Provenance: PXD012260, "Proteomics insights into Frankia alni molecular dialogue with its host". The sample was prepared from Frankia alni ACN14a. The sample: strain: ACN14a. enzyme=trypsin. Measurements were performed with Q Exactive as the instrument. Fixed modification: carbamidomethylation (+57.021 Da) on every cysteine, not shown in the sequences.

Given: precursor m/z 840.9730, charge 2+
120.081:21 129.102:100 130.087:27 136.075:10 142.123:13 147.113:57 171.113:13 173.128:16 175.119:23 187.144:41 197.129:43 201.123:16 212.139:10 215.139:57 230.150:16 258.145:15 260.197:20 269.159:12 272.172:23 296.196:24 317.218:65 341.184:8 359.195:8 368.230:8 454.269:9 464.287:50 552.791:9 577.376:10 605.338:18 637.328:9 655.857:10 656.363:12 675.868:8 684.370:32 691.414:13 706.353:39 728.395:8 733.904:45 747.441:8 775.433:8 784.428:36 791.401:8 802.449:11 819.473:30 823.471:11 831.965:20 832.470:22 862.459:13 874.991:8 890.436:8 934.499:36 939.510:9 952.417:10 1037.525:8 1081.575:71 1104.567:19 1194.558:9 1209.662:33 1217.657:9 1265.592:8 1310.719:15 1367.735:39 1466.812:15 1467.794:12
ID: ITVGTKFDQNLFGLK (prob. 99%)
Monoisotopic mass: 1679.9247 Da | Protein match: Glutamate binding protein of ABC transporter system (FRAAL5714, Q0RDX0) | Residues: 93-107 | Protein's organism: Frankia alni | Order not fixed by the main ion series: none
Matched peaks: 120.08 is imm F; 129.10 is y1-H2O; 130.09 is y1-NH3; 147.11 is y1; 171.11 is internal-GL; 173.13 is internal-TV-CO; 187.14 is a2; 197.13 is b2-H2O; 201.12 is internal-TV; 212.14 is internal-TK-H2O; 215.14 is b2; 230.15 is internal-TK; 258.15 is internal-TVG; 260.20 is y2; 296.20 is b3-H2O; 317.22 is y3; 359.20 is internal-TVGT; 454.27 is b5-H2O; 464.29 is y4; 552.79 is b10++; 577.38 is y5; 605.34 is y10++; 655.86 is y11++; 656.36 is y11++ isotope; 684.37 is y12++; 691.41 is y6; 733.90 is y13++; 747.44 is b7; 784.43 is y14++; 802.45 is y7-NH3; 819.47 is y7; 831.97 is p-H2O++; 832.47 is p-H2O++ isotope; 862.46 is b8; 934.50 is y8; 1081.58 is y9; 1104.57 is b10; 1209.66 is y10; 1217.66 is b11; 1310.72 is y11; 1367.74 is y12; 1466.81 is y13